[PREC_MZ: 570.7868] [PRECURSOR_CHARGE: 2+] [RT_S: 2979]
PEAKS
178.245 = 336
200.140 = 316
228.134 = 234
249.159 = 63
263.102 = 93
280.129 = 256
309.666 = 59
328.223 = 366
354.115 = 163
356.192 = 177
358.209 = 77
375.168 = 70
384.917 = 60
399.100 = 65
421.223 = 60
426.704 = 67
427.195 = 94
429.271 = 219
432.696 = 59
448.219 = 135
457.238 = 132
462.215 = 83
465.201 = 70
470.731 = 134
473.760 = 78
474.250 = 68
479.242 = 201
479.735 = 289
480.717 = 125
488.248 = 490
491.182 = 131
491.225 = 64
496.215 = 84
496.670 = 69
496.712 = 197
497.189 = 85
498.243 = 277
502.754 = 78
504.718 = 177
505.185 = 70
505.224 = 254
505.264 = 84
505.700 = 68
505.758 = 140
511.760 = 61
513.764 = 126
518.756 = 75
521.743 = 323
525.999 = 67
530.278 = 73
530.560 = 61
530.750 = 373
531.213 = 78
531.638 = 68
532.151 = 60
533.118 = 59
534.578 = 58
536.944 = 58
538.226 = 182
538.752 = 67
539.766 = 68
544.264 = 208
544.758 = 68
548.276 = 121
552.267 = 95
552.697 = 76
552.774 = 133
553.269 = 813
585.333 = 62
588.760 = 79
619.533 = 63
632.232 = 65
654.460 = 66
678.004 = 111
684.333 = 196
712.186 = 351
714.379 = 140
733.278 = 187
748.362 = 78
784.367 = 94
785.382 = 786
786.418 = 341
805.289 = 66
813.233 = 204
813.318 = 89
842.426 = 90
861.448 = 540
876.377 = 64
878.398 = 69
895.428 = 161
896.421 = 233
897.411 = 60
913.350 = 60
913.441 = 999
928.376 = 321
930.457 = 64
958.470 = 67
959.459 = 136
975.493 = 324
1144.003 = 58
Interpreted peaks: 200.140 a(2), 228.134 b(2), 263.102 y(2)-NH3, 280.129 y(2), 356.192 b(3), 358.209 QTK internal, 427.195 y(3), 448.219 y(7)-H2O 2+, 457.238 b(4), 479.242 b(8)-H2O 2+, 479.735 b(8)-NH3 2+, 488.248 b(8) 2+, 513.764 y(8) 2+, 538.226 y(4)-H2O, 585.333 b(5), 684.333 y(5), 714.379 b(6), 785.382 y(6), 861.448 b(7), 895.428 y(7)-H2O, 896.421 y(7)-NH3, 913.441 y(7), 958.470 b(8)-NH3, 975.493 b(8)
Suggested sequence: NLQTKEFNF (confident)
Mods: none
Chemical formula: C52H77N13O16
Matched intensity: 39%
Bond coverage: 8 of 8
From protein: Importin subunit alpha-4 (KPNA3, O00505)
Taxon: Homo sapiens
Neutral mass: 1139.559 Da

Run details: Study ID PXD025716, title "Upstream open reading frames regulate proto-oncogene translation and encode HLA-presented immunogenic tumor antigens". Sample origin: Homo sapiens. Experimental condition: material: CD34-enriched hematopoietic progenitor cells from mobilized blood; clinical group: benign (no hematological malignancy); extract: HLA class I peptides (W6/32 immunoaffinity); method: nano-LC-MS/MS, Orbitrap Fusion Lumos, CID, positive. These are peptides measured without any protease digest. The spectra were recorded with CID fragmentation.